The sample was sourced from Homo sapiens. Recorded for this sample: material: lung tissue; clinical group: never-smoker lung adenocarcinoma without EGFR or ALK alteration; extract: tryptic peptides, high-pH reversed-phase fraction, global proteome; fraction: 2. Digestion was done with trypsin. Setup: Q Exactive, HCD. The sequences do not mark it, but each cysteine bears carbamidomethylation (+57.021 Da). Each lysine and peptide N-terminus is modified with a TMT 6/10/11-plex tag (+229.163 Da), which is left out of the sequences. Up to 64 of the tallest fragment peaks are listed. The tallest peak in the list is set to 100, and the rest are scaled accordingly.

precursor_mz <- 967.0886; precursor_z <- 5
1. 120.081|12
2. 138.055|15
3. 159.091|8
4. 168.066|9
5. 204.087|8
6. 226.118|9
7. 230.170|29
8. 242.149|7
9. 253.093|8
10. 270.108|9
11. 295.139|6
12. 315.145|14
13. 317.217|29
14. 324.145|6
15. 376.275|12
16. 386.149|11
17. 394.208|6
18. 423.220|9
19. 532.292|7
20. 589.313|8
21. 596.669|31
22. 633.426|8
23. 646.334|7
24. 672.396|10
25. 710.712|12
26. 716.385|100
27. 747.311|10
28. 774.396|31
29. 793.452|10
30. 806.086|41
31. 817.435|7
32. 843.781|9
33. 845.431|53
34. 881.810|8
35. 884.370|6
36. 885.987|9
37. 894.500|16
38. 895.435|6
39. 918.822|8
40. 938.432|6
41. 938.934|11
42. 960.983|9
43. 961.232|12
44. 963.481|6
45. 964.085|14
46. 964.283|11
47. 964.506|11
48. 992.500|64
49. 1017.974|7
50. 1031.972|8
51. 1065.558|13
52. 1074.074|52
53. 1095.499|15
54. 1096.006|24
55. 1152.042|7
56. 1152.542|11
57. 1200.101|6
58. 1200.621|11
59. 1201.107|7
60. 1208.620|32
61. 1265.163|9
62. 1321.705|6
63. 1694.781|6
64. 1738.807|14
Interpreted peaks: 376.275 is y1 +K, 633.426 is y3 +TR, 317.217 is y3++, 672.396 is y10++, 894.500 is y14++, 596.669 is y14+++, 1074.074 is y17++ +PFD, 716.385 is y17+++, 1208.620 is y20++ +PGD, 806.086 is y20+++, 1265.163 is y21++ +L, 843.781 is y21+++, 1321.705 is y22++ +I, 532.292 is b3 +SNT, 589.313 is b4 +G, 646.334 is b5 +G, 774.396 is b6 +Q, 845.431 is b7 +A, 992.500 is b8 +F, 1738.807 is b14, 938.432 is b15++ +H, 1095.499 is b17++ +WQ, 1152.042 is b18++ +I, 885.987 is y14-NH3++, 1065.558 is y17-NH3++, 1200.101 is y20-NH3++, 817.435 is a7, 964.506 is a8, 963.481 is parent-H2O^5, 226.118 is int. PQ, 242.149 is int. QI, 253.093 is int. DH, 270.108 is int. PGD, 315.145 is int. WQ, 324.145 is int. HW, 386.149 is int. PQC, 747.311 is int. PQCVFD, 120.081 is immonium F, 159.091 is immonium W, 230.170 is cleaved tag, 938.934 is b15++ isotope, 1096.006 is b17++ isotope, 1152.542 is b18++ isotope
Sequence: SNTGGQAFPQCVFDHWQILPGDPFDNSSRPSQVVAETRK
Confidence: 90%
Also possible: -
PTMs: only the fixed ones
Formula: C207[13C]8H326N58[15N]2O65S
Error: +1.8 ppm
Intensity explained: 81%
Cleavages seen: 16 of 38
Organism: Homo sapiens